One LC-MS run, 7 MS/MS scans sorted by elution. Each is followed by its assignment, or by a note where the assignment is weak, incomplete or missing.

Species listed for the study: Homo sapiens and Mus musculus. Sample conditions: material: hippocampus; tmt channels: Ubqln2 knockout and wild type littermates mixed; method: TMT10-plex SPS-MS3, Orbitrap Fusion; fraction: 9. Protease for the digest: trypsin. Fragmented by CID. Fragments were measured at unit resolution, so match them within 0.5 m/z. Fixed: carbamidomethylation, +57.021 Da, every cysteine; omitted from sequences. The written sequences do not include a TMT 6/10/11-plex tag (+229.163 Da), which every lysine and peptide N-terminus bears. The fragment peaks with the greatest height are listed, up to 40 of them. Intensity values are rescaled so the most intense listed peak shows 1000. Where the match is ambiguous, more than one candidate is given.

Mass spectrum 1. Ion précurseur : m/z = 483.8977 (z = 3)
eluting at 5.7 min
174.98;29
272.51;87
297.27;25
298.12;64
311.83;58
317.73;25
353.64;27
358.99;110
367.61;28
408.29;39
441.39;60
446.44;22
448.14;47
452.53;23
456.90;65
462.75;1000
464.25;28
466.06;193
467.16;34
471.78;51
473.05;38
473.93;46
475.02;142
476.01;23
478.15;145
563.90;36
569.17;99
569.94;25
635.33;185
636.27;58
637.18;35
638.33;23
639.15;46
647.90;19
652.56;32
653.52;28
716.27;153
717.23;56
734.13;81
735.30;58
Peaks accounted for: 635.33 (b4) | 716.27 (y5 or b5-H2O) | 478.15 (p-H2O^3) | 358.99 (y5^2 or b5-H2O^2) | 569.17 (y4) | 272.51 (y6^3) | 734.13 (b5) | 636.27 (b4+i) | 408.29 (y6^2) | 174.98 (y1) | 367.61 (b5^2)
Best hit: SSCAVM[Oxidation]EQHR (near certain, 99%)

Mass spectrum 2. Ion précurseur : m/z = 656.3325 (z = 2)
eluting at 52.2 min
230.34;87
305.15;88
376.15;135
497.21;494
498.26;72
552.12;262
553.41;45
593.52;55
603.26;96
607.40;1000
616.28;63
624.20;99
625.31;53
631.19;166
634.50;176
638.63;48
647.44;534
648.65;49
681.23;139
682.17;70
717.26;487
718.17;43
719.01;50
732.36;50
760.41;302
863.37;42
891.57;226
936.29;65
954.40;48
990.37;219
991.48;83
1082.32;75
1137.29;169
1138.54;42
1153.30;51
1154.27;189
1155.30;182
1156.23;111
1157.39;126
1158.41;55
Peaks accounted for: 647.44 (p-H2O^2) | 760.41 (b5) | 552.12 (y4) | 990.37 (b7) | 1137.29 (b8) | 631.19 (b4) | 681.23 (y5) | 603.26 (a4) | 305.15 (y2-NH3) | 991.48 (b7+i) | 682.17 (y5+i) | 732.36 (a5) | 863.37 (a6)
Best hit: GTNEEMVFR (near certain, 99%)

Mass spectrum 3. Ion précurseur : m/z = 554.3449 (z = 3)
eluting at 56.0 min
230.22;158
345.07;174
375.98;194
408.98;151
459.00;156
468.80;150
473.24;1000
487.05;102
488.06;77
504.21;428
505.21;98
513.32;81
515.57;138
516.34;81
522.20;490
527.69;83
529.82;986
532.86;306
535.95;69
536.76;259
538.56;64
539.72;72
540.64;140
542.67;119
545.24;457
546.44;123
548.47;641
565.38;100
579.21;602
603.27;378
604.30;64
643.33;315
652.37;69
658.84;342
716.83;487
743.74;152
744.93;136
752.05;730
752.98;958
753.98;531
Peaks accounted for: 473.24 (b4^2) | 529.82 (b5^2) | 548.47 (p-H2O^3) | 579.21 (b6^2) | 504.21 (y2) | 603.27 (y3) | 658.84 (y7^2) | 643.33 (b7^2) | 345.07 (b1) | 408.98 (b3^2) | 505.21 (y2+i) | 604.30 (y3+i)
Best hit: DKNELVQK (near certain, 99%)

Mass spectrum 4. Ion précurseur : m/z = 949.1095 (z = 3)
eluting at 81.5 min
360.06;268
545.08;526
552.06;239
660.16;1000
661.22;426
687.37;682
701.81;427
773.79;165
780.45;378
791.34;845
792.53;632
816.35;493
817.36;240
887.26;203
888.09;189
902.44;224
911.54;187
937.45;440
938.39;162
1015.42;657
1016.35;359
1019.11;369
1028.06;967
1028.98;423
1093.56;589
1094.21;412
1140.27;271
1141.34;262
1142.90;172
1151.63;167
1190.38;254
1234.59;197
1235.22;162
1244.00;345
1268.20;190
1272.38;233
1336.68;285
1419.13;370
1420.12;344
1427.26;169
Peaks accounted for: 660.16 (y6) | 1028.06 (b18^2) | 791.34 (y7) | 687.37 (b5) | 1015.42 (b8 or y19^2) | 1093.56 (b19^2) | 545.08 (y5) | 816.35 (b6) | 937.45 (b17-H2O^2) | 661.22 (y6+i) | 780.45 (b14-H2O^2) | 1019.11 (b18-H2O^2) | 1244.00 (b22^2) | 1140.27 (y10) | 360.06 (y3) | 817.36 (b6+i) | 1272.38 (b23^2 or b11-H2O) | 887.26 (b7) | 1234.59 (b22-H2O^2) | 1268.20 (y11)
Best hit: LSSAVEAQSSTESAQDAYMDGQGQR (very likely, 90%)

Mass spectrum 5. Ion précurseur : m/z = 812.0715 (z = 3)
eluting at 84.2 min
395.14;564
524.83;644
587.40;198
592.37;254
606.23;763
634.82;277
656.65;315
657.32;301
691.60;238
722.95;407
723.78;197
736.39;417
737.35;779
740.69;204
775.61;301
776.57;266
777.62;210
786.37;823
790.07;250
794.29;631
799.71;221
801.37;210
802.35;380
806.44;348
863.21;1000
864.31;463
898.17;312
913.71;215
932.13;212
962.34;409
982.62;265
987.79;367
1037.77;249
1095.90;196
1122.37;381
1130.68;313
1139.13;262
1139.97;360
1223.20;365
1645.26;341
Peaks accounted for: 863.21 (y8) | 786.37 (b10^2) | 737.35 (b9^2) | 606.23 (b7^2) | 524.83 (b6^2) | 395.14 (b3^2) | 864.31 (y8+i) | 962.34 (y9) | 1122.37 (y10) | 987.79 (b14^2) | 1223.20 (y11) | 656.65 (b8^2) | 1130.68 (b17^2) | 1037.77 (b15^2) | 913.71 (b13-H2O^2 or b13-NH3^2) | 587.40 (b1)
Best hit: KSDAGMYTCVGTNMVGER (near certain, 99%)

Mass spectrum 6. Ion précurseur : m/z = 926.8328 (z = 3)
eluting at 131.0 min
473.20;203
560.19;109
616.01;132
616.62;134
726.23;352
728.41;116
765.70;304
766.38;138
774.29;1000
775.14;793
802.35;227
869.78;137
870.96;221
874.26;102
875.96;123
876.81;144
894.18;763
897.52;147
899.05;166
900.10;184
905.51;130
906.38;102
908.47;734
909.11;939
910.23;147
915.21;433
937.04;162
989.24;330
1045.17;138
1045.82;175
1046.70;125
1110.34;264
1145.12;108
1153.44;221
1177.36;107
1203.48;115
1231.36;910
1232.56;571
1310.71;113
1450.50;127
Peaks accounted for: 774.29 (y12^2) | 1231.36 (b8) | 915.21 (y6) | 726.23 (y11^2) | 989.24 (b15^2) | 1110.34 (b17^2) | 802.35 (y5) | 1153.44 (b18^2) | 473.20 (y2) | 1045.82 (b16^2) | 1045.17 (b7) | 616.62 (b8^2) | 1450.50 (y11) | 875.96 (b13^2) | 728.41 (b4) | 1203.48 (a8) | 560.19 (y3)
Best hit: RQVDEGMWPPPNNLLNQSPK (very likely, 90%)

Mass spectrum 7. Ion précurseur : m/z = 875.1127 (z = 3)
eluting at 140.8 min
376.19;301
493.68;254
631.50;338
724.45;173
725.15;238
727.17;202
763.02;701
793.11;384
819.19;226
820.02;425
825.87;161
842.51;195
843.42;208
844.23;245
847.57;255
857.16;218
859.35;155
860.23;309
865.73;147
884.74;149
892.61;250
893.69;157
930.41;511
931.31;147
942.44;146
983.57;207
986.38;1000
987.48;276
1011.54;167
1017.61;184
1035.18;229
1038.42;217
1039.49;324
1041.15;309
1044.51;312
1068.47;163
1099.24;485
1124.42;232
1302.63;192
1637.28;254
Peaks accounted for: 986.38 (y7) | 763.02 (b13^2) | 1099.24 (y8) | 631.50 (y4) | 376.19 (y1) | 987.48 (y7+i) | 493.68 (y7^2) | 844.23 (b6-NH3) | 1124.42 (b20^2) | 819.19 (b14^2) | 1038.42 (y18^2) | 843.42 (b6-H2O) | 727.17 (b12^2) | 859.35 (b15-H2O^2 or b15-NH3^2)
Best hit: NGM[Oxidation]TVLMMGSADALPEEPSAK (long shot, 35%); alternatively NGMTVLM[Oxidation]MGSADALPEEPSAK (long shot, 30%); alternatively NGMTVLMM[Oxidation]GSADALPEEPSAK (long shot, 20%)